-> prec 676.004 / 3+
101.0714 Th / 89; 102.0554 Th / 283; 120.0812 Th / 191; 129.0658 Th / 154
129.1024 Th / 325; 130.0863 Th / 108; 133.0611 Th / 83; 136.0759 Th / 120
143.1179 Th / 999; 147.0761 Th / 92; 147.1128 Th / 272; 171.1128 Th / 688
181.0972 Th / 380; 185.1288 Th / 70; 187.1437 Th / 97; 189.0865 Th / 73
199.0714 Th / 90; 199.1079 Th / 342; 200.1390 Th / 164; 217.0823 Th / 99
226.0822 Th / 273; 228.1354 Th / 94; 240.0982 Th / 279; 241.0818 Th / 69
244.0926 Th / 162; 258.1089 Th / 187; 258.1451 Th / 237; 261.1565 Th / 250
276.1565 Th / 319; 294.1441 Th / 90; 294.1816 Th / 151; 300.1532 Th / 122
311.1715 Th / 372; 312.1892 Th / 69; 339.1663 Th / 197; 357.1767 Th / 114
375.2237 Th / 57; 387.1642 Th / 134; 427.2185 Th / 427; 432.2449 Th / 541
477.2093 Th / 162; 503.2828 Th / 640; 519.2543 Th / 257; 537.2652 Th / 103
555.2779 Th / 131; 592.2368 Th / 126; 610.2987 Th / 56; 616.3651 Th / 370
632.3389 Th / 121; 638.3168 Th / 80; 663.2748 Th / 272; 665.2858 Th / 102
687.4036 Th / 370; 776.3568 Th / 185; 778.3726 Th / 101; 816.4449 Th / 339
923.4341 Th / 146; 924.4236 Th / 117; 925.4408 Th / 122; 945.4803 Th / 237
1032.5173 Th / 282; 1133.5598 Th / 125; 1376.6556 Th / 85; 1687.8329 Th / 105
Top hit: [-17.0265]-QNLPTIDQTSEEALAGVEK
Conf.: very strong
Chemical formula: C86H140N22O34
Matched intensity: 69%
Protein match: Transketolase (tkt, P45694)
Protein positions: 521-539
Fragment ions: y1 at 147.11, y2 at 276.16, y3 at 375.22, y4 at 432.24, y5 at 503.28, y6 at 616.37, y7 at 687.40, y8 at 816.44, y9 at 945.48, y10 at 1032.52, y11 at 1133.56, y13 at 1376.66, y16 at 1687.83, b2 at 226.08, b3 at 339.17, b5 at 537.27, y1-H2O at 129.10, y1-NH3 at 130.09, y2-H2O at 258.15, b5-H2O at 519.25, b6-H2O at 632.34, a3 at 311.17, AG internal at 129.07, PT-CO internal at 171.11, PT-H2O internal at 181.10, AL internal at 185.13, TS internal at 189.09, SE-H2O internal at 199.07, PT internal at 199.11, NL-CO internal at 200.14, SE internal at 217.08, NL internal at 228.14, DQ internal at 244.09, LPT-H2O internal at 294.18, LPT internal at 312.19, IDQ internal at 357.18, PTID internal at 427.22, PTIDQ internal at 555.28, imm Q at 101.07, imm E at 102.06

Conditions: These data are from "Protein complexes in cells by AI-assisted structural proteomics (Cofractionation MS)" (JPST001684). Taxonomy: Bacillus subtilis subsp. subtilis str. 168. Digestion was done with trypsin. Recorded on Q Exactive.